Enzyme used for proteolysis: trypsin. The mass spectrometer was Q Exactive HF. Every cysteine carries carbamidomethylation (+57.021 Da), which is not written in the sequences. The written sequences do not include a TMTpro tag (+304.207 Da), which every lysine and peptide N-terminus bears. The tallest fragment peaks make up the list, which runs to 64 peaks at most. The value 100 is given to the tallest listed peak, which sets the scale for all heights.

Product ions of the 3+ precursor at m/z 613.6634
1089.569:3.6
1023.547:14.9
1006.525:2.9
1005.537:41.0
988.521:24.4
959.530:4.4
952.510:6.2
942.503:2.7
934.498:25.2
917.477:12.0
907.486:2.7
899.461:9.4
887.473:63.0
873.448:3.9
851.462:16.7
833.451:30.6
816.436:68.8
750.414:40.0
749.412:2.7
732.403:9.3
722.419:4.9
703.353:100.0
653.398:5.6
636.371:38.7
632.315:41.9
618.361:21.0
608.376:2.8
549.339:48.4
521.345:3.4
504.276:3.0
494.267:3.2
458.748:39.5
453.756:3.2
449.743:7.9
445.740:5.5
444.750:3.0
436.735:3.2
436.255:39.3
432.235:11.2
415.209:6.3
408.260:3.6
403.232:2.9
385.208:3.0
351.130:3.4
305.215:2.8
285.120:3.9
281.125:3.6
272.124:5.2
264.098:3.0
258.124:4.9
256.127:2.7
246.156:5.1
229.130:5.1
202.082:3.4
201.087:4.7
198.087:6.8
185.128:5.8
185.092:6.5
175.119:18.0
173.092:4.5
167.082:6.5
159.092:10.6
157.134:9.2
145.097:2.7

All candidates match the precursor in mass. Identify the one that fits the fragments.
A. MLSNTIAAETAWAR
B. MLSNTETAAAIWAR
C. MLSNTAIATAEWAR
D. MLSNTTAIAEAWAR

Chosen: D (MLSNTTAIAEAWAR).

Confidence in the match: near certain, 99%
Ion assignments:
int(TA-CO) 145.097
int(AI-CO) 157.134
imm. W 159.092
int(TA) 173.092
y1 175.119
int(AI) 185.128
int(AE) 201.087
int(SN) 202.082
y2-NH3 229.130
y2 246.156
int(AW) 258.124
int(AEA) 272.124
cleaved tag 305.215
int(AIAE) 385.208
a1 408.260
y3-NH3 415.209
y3 432.235
b1 436.255
a2 521.345
b2 549.339
a3 608.376
b3-H2O 618.361
y5 632.315
b3 636.371
y6 703.353
a4 722.419
b4-H2O 732.403
b4 750.414
y7 816.436
b5-H2O 833.451
b5 851.462
y8 887.473
b6-H2O 934.498
b6 952.510
y9 988.521
b7-H2O 1005.537
b7-NH3 1006.525
b7 1023.547
y10 1089.569